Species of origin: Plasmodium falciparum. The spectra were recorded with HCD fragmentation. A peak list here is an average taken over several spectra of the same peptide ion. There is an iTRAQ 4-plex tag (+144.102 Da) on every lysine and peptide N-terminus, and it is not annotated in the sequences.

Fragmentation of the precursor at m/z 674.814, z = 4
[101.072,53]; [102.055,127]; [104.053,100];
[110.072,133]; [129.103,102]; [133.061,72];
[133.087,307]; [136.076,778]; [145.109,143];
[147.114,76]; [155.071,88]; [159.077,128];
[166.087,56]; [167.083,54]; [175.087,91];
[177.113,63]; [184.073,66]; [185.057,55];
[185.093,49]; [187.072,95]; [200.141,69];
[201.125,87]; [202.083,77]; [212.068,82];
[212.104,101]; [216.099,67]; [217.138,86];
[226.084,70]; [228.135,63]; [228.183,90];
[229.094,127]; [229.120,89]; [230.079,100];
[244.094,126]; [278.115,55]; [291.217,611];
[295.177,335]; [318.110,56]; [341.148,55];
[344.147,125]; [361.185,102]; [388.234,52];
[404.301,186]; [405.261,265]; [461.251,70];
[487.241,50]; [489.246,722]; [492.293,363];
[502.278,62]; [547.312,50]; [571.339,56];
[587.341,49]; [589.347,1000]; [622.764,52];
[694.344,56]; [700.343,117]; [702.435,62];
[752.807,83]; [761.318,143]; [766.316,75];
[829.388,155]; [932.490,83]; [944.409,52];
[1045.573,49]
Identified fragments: y1 at 291.217, y2 at 405.261, y3 at 492.293, y4 at 589.347, y4^2 at 295.177, y5 at 702.435, y7 at 932.490, y8 at 1045.573, b2 at 361.185, b3 at 489.246, b5 at 700.343, b6 at 829.388, y2-17 at 388.234, y4-18 at 571.339, a3 at 461.251, PS-18 internal at 167.083, SN-18 internal at 184.073, PS internal at 185.093, ID-28 internal at 201.125, SN internal at 202.083, PN internal at 212.104, NE-28 internal at 216.099, NE-18 internal at 226.084, ID internal at 229.120, NE internal at 244.094, NY internal at 278.115, PNE internal at 341.148, IDD internal at 344.147, immonium Q at 101.072, immonium E at 102.055, immonium M at 104.053, immonium Y at 136.076, intact tag at 145.109
Assignment: SEQPNENGNENYMIDDLPSNK - confident
Modifications: only the fixed ones; Elemental formula: C106[13C]6H174N30[15N]2O43S; Monoisotopic mass: 2695.2275 Da; Intensity explained: 69%; Backbone bonds with an ion: 11 of 20